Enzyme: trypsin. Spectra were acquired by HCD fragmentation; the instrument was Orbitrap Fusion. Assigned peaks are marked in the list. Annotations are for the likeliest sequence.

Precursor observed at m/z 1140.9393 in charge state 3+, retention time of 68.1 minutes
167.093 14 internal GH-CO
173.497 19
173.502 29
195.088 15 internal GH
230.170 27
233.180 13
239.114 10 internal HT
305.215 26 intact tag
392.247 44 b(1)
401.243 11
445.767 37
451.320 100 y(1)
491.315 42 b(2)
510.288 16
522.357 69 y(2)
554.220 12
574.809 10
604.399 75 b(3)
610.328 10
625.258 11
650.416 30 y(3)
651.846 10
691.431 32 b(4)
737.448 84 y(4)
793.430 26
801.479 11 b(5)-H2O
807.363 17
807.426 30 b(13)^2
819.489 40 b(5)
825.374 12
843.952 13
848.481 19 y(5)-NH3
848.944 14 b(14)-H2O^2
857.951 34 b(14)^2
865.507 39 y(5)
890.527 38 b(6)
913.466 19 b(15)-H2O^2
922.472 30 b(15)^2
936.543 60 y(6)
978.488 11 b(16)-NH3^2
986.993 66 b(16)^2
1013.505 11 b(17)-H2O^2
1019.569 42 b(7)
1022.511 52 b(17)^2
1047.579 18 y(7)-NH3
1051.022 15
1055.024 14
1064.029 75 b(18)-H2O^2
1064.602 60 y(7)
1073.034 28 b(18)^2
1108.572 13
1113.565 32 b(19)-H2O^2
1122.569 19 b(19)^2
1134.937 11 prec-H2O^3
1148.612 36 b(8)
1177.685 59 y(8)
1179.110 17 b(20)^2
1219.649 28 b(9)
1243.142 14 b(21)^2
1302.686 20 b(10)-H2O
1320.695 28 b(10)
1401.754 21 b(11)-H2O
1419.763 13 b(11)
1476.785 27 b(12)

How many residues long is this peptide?
The peptide has 27 residues.

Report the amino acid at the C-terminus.
K (lysine).

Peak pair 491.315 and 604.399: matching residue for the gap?
A residue mass of 113.084, that of leucine or isoleucine (L/I), matches the observed gap of 113.084.

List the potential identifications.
{"[+304.2071]-SVLSQAEEATVGHTEEATVIQAQSQAK[+304.2071]": "near certain"}

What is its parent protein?
A-kinase anchor protein 5 (Akap5, P24587), residues 320 to 346.

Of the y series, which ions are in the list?
y1, y2, y3, y4, y5, y6, y7 and y8.

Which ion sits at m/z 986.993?
m/z 986.993 is assigned as b(16)^2, that is, the first 16 residues (SVLSQAEEATVGHTEE), charge 2+.

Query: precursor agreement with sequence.
From the calculated m/z, 1140.9416, an error of -2.0 ppm follows.